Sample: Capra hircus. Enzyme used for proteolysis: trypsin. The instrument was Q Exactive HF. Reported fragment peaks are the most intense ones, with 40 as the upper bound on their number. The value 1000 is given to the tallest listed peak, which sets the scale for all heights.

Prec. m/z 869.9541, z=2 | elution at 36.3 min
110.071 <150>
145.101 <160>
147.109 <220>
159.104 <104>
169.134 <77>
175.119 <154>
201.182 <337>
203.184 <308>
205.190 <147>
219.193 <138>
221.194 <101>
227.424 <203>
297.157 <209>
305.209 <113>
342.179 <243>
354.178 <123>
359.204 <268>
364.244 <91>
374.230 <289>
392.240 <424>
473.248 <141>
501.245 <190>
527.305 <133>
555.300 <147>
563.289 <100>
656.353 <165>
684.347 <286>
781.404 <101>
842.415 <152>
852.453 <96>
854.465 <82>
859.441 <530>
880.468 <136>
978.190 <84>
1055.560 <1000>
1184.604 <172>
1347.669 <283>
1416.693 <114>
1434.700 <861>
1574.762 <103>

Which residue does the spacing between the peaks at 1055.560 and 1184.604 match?
The interval measures 129.044 and matches glutamate (E), residue mass 129.043.

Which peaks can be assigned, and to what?
175.12 = y1 +R, 359.20 = y3 +PS, 563.29 = y5 +GF, 859.44 = y8 +PAQ, 1055.56 = y10 +PV, 1184.60 = y11 +E, 1347.67 = y12 +Y, 392.24 = b1 +[+304.2054]-S, 555.30 = b2 +Y, 684.35 = b3 +E, 781.40 = b4 +P, 880.47 = b5 +V, 342.18 = y3-NH3, 842.42 = y8-NH3, 364.24 = a1, 527.31 = a2, 656.35 = a3, 297.16 = int. PAQ, 354.18 = int. PAQG, 501.25 = int. PAQGF

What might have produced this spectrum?
[+304.2054]-SYEPVPAQGFPSR
Confidence in the match: high
Other contenders: none

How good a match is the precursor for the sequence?
Calc. m/z 869.9569, error -3.2 ppm.

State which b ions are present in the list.
b1, b2, b3, b4 and b5.